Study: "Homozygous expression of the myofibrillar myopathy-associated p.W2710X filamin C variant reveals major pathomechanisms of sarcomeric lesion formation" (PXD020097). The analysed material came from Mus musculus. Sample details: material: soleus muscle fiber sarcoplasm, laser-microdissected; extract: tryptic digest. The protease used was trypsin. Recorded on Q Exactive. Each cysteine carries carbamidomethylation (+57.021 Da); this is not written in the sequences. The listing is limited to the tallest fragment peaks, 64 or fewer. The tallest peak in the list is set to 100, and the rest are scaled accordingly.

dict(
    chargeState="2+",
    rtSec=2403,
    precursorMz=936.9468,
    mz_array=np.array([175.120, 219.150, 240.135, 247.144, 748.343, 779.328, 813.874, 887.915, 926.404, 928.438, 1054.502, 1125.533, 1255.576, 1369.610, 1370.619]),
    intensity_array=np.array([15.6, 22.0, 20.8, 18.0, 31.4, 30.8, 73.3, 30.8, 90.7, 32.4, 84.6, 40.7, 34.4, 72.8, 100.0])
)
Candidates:
- VFEKDEAKFECEVSR, 99%
Mods: only the fixed ones
Chemical formula: C81H125N21O28S
Theoretical neutral mass: 1871.8724 Da
Precursor mass error: +3.6 ppm
Matched intensity: 88%
Bond coverage: 7 of 14
From protein: Titin (Ttn, A2ASS6)
Residues: 13640-13654
Observed mass: 1871.879 Da
Residues whose order the peaks leave open: V1-F2, E3-K4, D5-E6, E10-S14
Peak annotations:
175.12 y1
219.15 a2
247.14 b2
748.34 b6
779.33 y6
813.87 y13(2+)
926.40 y7
928.44 parent-NH3(2+)
1054.50 y8
1125.53 y9
1369.61 y11
1370.62 y11 isotope